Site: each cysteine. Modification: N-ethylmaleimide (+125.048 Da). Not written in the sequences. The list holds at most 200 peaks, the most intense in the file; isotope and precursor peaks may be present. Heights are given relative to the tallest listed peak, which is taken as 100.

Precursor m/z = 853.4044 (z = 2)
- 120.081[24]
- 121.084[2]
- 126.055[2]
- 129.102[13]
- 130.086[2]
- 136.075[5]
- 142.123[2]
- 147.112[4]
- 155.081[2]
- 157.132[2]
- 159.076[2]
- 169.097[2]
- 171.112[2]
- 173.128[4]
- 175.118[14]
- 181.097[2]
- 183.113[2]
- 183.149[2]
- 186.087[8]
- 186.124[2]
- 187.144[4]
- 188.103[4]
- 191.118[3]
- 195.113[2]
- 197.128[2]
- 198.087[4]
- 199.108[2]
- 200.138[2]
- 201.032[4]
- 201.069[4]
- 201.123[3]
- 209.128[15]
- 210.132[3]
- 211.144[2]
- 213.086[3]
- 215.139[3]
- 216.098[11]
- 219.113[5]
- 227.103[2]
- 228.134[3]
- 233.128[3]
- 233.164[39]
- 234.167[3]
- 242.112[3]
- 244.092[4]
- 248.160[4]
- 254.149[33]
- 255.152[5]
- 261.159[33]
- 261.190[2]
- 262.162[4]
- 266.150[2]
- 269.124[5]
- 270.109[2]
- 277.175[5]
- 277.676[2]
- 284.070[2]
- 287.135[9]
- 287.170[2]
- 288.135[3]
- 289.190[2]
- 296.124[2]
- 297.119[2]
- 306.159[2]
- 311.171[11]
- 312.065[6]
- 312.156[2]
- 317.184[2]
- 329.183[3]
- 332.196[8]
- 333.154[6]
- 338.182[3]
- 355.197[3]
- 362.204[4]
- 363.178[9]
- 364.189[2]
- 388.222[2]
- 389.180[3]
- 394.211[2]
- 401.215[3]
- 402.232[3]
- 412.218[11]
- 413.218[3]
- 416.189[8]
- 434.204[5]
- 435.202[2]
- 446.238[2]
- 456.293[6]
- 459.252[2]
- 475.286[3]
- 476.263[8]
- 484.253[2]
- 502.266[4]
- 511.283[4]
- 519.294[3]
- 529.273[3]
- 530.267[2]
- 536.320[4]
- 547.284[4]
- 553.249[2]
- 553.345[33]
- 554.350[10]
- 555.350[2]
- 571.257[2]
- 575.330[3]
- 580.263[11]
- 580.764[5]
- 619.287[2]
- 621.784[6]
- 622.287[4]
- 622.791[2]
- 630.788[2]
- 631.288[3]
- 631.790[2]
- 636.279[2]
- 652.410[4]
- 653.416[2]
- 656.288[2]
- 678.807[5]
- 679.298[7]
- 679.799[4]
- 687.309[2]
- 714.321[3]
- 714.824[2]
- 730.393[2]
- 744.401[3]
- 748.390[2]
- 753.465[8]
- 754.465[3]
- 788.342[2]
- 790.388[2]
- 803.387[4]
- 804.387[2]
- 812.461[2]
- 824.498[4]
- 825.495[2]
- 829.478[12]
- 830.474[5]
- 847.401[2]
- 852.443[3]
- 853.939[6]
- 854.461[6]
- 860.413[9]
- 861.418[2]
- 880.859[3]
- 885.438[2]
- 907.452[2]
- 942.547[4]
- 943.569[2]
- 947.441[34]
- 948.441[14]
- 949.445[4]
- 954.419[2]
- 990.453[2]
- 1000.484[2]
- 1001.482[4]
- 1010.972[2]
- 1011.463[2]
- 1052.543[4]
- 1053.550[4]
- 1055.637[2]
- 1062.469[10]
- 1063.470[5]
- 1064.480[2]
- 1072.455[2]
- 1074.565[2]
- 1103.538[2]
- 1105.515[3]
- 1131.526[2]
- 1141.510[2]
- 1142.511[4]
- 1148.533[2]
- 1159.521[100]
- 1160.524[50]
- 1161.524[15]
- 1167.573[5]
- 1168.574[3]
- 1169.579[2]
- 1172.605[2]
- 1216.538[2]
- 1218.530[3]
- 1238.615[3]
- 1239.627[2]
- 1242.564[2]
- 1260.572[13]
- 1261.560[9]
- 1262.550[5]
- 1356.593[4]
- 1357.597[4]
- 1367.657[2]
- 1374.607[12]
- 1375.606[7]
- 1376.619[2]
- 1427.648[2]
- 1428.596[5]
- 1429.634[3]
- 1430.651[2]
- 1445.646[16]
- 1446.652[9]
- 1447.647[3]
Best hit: IFANTPDSGCVLGMR 99%
Modified residues: only the fixed ones; Elemental formula: C73H116N20O23S2; Theoretical neutral mass: 1704.7964 Da; Precursor neutral mass: 1704.794 Da; Order taken from the database: I1-F2
Fragment annotation: 120.081 F immonium, 121.084 F immonium 13C, 171.112 internal-LG, 175.118 y1, 181.097 internal-TP-H2O, 186.087 internal-AN, 188.103 internal-NT-CO, 191.118 internal-FA-CO, 198.087 internal-NT-H2O, 199.108 internal-TP, 213.086 internal-PD, 216.098 internal-NT, 219.113 internal-FA, 233.164 a2, 234.167 a2 13C, 261.159 b2, 262.162 b2 13C, 269.124 internal-ANT-H2O, 287.135 internal-ANT, 306.159 y2, 332.196 b3, 333.154 internal-FAN, 363.178 y3, 434.204 internal-FANT, 446.238 b4, 476.263 y4, 519.294 a5, 529.273 b5-H2O, 547.284 b5, 571.257 y10-H2O^2+, 575.330 y5, 580.263 y10^2+, 580.764 y10^2+ 13C, 621.784 y11-H2O^2+, 622.287 y11-H2O^2+ 13C, 622.791 y11-H2O^2+ 13C2, 630.788 y11^2+, 631.288 y11^2+ 13C, 631.790 y11^2+ 13C2, 678.807 y12-H2O^2+, 679.298 y12-NH3^2+, 679.799 y12-NH3^2+ 13C, 714.321 y13-H2O^2+, 714.824 y13-H2O^2+ 13C, 788.342 y14-NH3^2+, 803.387 y6, 804.387 y6 13C, 860.413 y7, 861.418 y7 13C, 947.441 y8, 948.441 y8 13C, 949.445 y8 13C2, 1062.469 y9, 1063.470 y9 13C, 1064.480 y9 13C2, 1141.510 y10-H2O, 1159.521 y10, 1160.524 y10 13C, 1161.524 y10 13C2, 1242.564 y11-H2O, 1260.572 y11, 1356.593 y12-H2O, 1357.597 y12-H2O 13C, 1374.607 y12, 1375.606 y12 13C, 1376.619 y12 13C2, 1427.648 y13-H2O, 1445.646 y13, 1446.652 y13 13C, 1447.647 y13 13C2

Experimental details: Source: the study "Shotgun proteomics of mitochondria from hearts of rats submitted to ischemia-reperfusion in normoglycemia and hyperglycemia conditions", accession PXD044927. The biological material was derived from Rattus norvegicus. Conditions of this sample: material: cardiac mitochondria; treatment: ex vivo ischemia-reperfusion; medium: hyperglycemic Krebs-Henseleit buffer. Proteins were subjected to digestion with trypsin. Spectra from Q Exactive HF.